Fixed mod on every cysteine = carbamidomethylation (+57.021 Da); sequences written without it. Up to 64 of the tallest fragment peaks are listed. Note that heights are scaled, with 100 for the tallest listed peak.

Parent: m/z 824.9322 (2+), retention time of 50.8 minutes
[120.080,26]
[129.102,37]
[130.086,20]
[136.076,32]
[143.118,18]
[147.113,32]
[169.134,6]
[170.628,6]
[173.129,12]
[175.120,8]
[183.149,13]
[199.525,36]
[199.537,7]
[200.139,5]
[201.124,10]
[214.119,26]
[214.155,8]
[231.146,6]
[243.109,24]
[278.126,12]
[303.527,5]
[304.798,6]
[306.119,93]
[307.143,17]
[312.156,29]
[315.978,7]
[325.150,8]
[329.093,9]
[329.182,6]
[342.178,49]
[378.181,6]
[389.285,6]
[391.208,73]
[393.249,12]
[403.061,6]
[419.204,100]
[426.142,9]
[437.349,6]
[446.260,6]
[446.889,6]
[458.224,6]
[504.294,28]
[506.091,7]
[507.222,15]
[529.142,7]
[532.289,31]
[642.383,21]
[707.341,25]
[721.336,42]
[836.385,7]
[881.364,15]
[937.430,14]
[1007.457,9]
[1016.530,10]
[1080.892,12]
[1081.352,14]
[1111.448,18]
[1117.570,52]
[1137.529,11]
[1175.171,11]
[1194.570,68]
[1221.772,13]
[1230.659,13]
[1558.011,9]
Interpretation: (pyro)-QGHLITTDGTPVDLAK [0.90]
Calculated monoisotopic mass: 1647.8468 Da | Mass error: +1.8 ppm | Share of listed intensity explained: 45% | Cleavages seen: 7 of 15 | Taxon: Schistosoma mansoni | Measured neutral mass: 1647.850 Da | Residues the ladder does not order: Q1-H3, T7-T10, P11-V12, D13-A15
Assignments:
[120.080,26] = ?
[129.102,37] = y1-H2O
[130.086,20] = y1-NH3
[136.076,32] = ?
[143.118,18] = ?
[147.113,32] = y1
[169.134,6] = ?
[170.628,6] = ?
[173.129,12] = ?
[175.120,8] = ?
[183.149,13] = ?
[199.525,36] = ?
[199.537,7] = ?
[200.139,5] = y2-H2O
[201.124,10] = y2-NH3
[214.119,26] = ?
[214.155,8] = ?
[231.146,6] = ?
[243.109,24] = ?
[278.126,12] = a3
[303.527,5] = ?
[304.798,6] = ?
[306.119,93] = b3
[307.143,17] = ?
[312.156,29] = int PVD
[315.978,7] = ?
[325.150,8] = ?
[329.093,9] = ?
[329.182,6] = ?
[342.178,49] = ?
[378.181,6] = ?
[389.285,6] = ?
[391.208,73] = a4
[393.249,12] = ?
[403.061,6] = ?
[419.204,100] = b4
[426.142,9] = ?
[437.349,6] = ?
[446.260,6] = y4
[446.889,6] = ?
[458.224,6] = ?
[504.294,28] = a5
[506.091,7] = ?
[507.222,15] = ?
[529.142,7] = ?
[532.289,31] = b5
[642.383,21] = y6
[707.341,25] = ?
[721.336,42] = ?
[836.385,7] = ?
[881.364,15] = ?
[937.430,14] = ?
[1007.457,9] = ?
[1016.530,10] = y10
[1080.892,12] = ?
[1081.352,14] = ?
[1111.448,18] = ?
[1117.570,52] = y11
[1137.529,11] = ?
[1175.171,11] = ?
[1194.570,68] = ?
[1221.772,13] = ?
[1230.659,13] = y12
[1558.011,9] = ?

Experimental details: The sample was sourced from Schistosoma mansoni. Conditions of this sample: material: esophageal fragment; time: adult, 45 days after mouse infection. Protease for the digest: trypsin.